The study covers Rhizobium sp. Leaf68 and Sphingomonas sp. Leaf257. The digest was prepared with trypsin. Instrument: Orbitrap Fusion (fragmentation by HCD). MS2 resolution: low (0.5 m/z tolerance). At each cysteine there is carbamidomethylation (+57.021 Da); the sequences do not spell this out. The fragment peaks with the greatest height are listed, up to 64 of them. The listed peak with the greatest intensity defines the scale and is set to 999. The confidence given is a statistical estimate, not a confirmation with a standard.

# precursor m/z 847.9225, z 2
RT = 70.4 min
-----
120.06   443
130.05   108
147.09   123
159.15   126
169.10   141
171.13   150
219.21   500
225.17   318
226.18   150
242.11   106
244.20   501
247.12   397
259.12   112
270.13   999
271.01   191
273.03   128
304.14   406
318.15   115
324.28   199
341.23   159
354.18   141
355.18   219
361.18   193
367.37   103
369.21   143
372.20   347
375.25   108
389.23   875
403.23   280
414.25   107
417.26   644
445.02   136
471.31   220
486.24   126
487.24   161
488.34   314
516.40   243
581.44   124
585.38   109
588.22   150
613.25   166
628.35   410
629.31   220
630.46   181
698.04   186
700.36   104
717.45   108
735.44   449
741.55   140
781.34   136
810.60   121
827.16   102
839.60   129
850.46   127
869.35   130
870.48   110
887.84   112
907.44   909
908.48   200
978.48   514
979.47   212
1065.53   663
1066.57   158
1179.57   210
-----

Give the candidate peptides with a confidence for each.
LGVFVNSAGDFTDQPK
Match confidence: confident, 99%

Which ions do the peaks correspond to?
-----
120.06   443 [Imm-F]
130.05   108 [?]
147.09   123 [y1]
159.15   126 [?]
169.10   141 [?]
171.13   150 [b2]
219.21   500 [?]
225.17   318 [?]
226.18   150 [?]
242.11   106 [?]
244.20   501 [y2]
247.12   397 [?]
259.12   112 [?]
270.13   999 [b3]
271.01   191 [?]
273.03   128 [?]
304.14   406 [?]
318.15   115 [?]
324.28   199 [?]
341.23   159 [?]
354.18   141 [y3-H2O]
355.18   219 [?]
361.18   193 [?]
367.37   103 [?]
369.21   143 [?]
372.20   347 [y3]
375.25   108 [?]
389.23   875 [?]
403.23   280 [?]
414.25   107 [?]
417.26   644 [b4]
445.02   136 [?]
471.31   220 [?]
486.24   126 [?]
487.24   161 [y4]
488.34   314 [a5]
516.40   243 [b5]
581.44   124 [?]
585.38   109 [?]
588.22   150 [y5]
613.25   166 [?]
628.35   410 [?]
629.31   220 [?]
630.46   181 [?]
698.04   186 [?]
700.36   104 [b7-NH3]
717.45   108 [b7]
735.44   449 [y6]
741.55   140 [?]
781.34   136 [?]
810.60   121 [?]
827.16   102 [?]
839.60   129 [?]
850.46   127 [y7]
869.35   130 [?]
870.48   110 [?]
887.84   112 [?]
907.44   909 [y8]
908.48   200 [y8 M+1]
978.48   514 [y9]
979.47   212 [y9 M+1]
1065.53   663 [y10]
1066.57   158 [y10 M+1]
1179.57   210 [y11]
-----

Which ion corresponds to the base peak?
m/z: 270.13 | Ion: b3 | Description: the first 3 residues (LGV), charge 1+